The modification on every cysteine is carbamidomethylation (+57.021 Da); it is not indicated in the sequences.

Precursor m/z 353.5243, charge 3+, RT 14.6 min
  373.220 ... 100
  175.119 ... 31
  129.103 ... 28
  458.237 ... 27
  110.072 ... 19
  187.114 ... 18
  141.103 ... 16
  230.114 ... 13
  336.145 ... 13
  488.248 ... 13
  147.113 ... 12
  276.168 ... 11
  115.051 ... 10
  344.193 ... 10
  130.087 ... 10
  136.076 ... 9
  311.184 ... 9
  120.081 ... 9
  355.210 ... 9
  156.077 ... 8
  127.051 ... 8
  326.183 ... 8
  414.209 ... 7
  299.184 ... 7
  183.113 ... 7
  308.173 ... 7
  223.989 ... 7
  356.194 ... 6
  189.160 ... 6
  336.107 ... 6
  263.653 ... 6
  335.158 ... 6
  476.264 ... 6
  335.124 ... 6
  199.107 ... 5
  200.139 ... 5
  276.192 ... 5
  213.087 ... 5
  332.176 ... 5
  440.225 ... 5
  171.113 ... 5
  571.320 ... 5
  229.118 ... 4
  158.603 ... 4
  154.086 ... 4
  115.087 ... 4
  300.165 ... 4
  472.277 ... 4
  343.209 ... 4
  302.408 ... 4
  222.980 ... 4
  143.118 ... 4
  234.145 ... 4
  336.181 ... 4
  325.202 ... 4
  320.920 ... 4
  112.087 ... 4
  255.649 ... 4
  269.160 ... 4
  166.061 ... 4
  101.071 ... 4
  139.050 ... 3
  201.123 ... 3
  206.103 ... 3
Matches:
1) K(+114.04)TNIDPTR 0.99
Calculated mass: 1057.5516 Da; Error: -0.5 ppm; Cleavages seen: 6 of 7; Source protein: Centrosomal protein of 76 kDa (CEP76, Q8TAP6); Taxon: Homo sapiens; Precursor neutral mass: 1057.551 Da
Peak identities: 112.087: Imm-R-NH3 | 171.113: int. PT-CO | 175.119: y1 | 187.114: y3²⁺ | 199.107: int. PT | 201.123: int. ID-CO | 213.087: int. DP | 229.118: int. ID | 276.168: y2 | 326.183: b2-H2O | 344.193: b2 | 355.210: y3-H2O | 356.194: y3-NH3 | 373.220: y3 | 440.225: b3-H2O | 458.237: b3 | 488.248: y4 | 571.320: b4

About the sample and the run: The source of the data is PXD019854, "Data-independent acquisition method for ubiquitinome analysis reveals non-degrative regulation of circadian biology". Species sampled: Homo sapiens. Proteins were subjected to digestion with trypsin. Acquisition details: instrument Q Exactive, fragmentation HCD.